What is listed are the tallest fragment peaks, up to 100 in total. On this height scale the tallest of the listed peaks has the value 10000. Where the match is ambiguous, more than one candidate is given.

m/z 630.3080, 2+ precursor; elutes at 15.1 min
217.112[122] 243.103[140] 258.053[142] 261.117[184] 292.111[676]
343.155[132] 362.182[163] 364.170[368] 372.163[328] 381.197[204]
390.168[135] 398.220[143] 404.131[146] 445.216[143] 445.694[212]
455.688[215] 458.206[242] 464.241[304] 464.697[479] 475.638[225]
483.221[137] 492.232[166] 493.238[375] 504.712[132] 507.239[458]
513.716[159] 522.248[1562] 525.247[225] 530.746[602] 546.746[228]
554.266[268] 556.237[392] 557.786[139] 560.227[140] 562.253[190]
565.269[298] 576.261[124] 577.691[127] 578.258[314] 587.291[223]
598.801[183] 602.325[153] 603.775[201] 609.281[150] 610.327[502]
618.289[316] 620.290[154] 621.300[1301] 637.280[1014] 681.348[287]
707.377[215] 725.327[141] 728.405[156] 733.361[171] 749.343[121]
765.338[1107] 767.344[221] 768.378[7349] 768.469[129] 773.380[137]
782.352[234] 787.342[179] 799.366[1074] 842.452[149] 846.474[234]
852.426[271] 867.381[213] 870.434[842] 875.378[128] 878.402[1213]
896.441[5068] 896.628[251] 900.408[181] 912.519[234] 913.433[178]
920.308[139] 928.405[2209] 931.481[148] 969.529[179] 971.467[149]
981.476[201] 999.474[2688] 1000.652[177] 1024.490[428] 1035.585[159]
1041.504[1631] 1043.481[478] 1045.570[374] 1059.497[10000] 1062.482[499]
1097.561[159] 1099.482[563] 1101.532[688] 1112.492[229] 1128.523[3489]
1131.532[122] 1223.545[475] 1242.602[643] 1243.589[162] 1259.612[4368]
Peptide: SLYQSKYEEL
Probability correct: 0.99
Not ruled out: none found
Modifications: none; Calculated mass: 1258.6081 Da; Intensity explained: 58%; Backbone bonds with an ion: 8 of 9; From protein: Keratin, type II cytoskeletal 1 (KRT1, P04264); Neutral mass: 1258.601 Da; Peptide ends: one end was not made by the enzyme; Stretches of unproven order: S1-L2
Explained peaks:
ion	m/z
y5	681.348
y6	768.378
y7	896.441
y8	1059.497
b6	707.377
b7	870.434
b8	999.474
b9	1128.523
y8-H2O	1041.504
b5-NH3	562.253
b7-H2O	852.426
b8-H2O	981.476
p-H2O 2+	621.300
p	1259.612

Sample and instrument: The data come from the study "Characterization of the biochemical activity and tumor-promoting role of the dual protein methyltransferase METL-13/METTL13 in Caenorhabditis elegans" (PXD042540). The sample is from Caenorhabditis elegans. Cleavage enzyme: Glu-C.